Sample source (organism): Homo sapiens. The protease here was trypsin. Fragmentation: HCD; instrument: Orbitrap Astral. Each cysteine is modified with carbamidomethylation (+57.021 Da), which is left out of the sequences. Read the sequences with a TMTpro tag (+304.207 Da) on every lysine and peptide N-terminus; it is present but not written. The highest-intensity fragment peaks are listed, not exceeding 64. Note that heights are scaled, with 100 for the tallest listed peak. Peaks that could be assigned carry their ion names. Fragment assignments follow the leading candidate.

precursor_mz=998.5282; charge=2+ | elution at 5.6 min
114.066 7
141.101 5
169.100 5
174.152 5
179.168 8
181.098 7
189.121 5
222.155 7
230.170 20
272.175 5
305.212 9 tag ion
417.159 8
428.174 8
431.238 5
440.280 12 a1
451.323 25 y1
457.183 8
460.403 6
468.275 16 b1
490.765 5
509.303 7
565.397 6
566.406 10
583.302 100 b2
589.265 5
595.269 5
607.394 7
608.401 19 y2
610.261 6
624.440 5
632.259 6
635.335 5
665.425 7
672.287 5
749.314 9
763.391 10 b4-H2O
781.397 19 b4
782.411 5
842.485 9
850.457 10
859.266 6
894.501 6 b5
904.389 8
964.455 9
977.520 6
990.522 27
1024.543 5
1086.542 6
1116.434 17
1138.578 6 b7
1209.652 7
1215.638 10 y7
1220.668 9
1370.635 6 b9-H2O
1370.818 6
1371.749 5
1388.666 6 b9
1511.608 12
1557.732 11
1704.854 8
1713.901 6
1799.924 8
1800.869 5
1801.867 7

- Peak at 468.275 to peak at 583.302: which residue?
  The gap equals 115.027 and corresponds to aspartate (D), which has a residue mass of 115.027.

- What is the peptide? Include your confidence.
  YDPTIEDSYR[+0.9840]K, very likely

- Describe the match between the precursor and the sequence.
  Error -1.4 ppm vs. calculated m/z 998.5296.

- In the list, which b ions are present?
  b1, b2, b4, b5, b7 and b9.